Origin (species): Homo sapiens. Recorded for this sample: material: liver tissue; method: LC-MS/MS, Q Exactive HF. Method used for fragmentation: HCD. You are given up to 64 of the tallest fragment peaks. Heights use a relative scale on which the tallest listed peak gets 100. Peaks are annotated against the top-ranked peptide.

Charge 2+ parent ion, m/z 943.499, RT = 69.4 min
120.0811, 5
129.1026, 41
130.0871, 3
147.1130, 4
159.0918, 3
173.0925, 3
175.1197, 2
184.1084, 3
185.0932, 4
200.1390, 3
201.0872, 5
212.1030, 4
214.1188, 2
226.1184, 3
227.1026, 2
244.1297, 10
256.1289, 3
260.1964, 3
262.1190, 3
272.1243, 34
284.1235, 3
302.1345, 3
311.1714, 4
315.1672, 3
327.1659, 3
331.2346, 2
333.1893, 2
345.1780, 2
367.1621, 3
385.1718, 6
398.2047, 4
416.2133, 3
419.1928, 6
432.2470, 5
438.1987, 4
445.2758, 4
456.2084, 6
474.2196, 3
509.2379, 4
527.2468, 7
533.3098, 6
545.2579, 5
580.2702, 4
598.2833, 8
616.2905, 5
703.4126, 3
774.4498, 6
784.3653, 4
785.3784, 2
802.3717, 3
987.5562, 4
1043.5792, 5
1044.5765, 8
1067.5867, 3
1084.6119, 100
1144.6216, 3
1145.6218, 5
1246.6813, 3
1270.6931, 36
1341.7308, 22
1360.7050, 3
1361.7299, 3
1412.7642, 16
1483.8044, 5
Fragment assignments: 175.1197: y1; 333.1893: y3; 533.3098: y5; 703.4126: y7; 774.4498: y8; 987.5562: y10; 1084.6119: y11; 1270.6931: y12; 1341.7308: y13; 1412.7642: y14; 1483.8044: y15; 201.0872: b2; 302.1345: b3; 474.2196: b5; 545.2579: b6; 616.2905: b7; 802.3717: b8; 1067.5867: y11-NH3; 284.1235: b3-H2O; 385.1718: b4-H2O; 456.2084: b5-H2O; 527.2468: b6-H2O; 598.2833: b7-H2O; 784.3653: b8-H2O; 173.0925: a2; 184.1084: int(PN-CO); 212.1030: int(PN); 214.1188: int(NV); 226.1184: int(TAA-H2O); 244.1297: int(TAA); 311.1714: int(PNV); 315.1672: int(TAAA); 345.1780: int(TTAA); 159.0918: immonium W
What it could be:
- AETTAAAWPNVAAVSITGR: fairly confident
Elemental formula: C82H132N24O27
Intensity explained: 63%
Taxon: Homo sapiens
Measured neutral mass: 1884.983 Da
Residues whose order the peaks leave open: A1-E2, N10-V11, A13-V14, S15-I16, T17-G18